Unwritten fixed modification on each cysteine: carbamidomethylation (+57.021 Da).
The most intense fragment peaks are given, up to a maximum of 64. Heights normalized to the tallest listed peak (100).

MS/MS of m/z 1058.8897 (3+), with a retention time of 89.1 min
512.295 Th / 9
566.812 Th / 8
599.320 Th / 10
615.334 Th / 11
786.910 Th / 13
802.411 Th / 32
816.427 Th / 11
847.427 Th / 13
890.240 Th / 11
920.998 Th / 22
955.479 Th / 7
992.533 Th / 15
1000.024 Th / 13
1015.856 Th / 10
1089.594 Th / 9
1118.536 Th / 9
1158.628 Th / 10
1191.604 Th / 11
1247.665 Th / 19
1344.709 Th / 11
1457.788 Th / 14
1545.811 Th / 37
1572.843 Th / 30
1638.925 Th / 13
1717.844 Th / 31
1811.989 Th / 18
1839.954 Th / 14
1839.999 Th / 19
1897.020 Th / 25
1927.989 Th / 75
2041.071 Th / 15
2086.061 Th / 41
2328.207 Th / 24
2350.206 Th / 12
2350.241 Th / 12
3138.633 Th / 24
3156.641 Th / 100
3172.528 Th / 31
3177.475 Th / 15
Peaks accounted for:
| m/z | ion |
|---|---|
| 512.30 | y4 |
| 599.32 | y5 +S |
| 847.43 | y7 +TF |
| 1191.60 | y11 |
| 1545.81 | y15 |
| 1717.84 | y17 +DG |
| 1927.99 | y19 +PI |
| 1000.02 | y20 2+ +A |
| 2086.06 | y21 +S |
| 1089.59 | b11 |
| 1247.67 | b13 +SA |
| 1344.71 | b14 +P |
| 1457.79 | b15 +I |
| 1572.84 | b16 +D |
| 786.91 | b16 2+ |
| 1840.00 | b19 +GPL |
| 1897.02 | b20 +G |
| 992.53 | b21 2+ +S |
| 2041.07 | b22 +G |
| 2328.21 | b25 +STV |
| 955.48 | y19-H2O 2+ |
| 1158.63 | b12-H2O |
| 615.33 | b13-H2O 2+ |
| 1811.99 | a19 |
Putative IDs:
1. LTKPAGSTAYVSAPIDGPLGSGSTVTFSFFAK: 90%
PTMs: none; Calculated mass: 3173.6285 Da; Precursor error: +5.9 ppm; Explained intensity: 60%; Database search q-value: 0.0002; Source protein: Uncharacterized protein (A0A6M4B741); Observed mass: 3173.647 Da

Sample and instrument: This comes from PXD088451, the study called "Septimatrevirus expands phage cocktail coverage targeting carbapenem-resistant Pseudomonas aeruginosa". Peptides were produced with trypsin as the protease. Acquisition was done on timsTOF HT.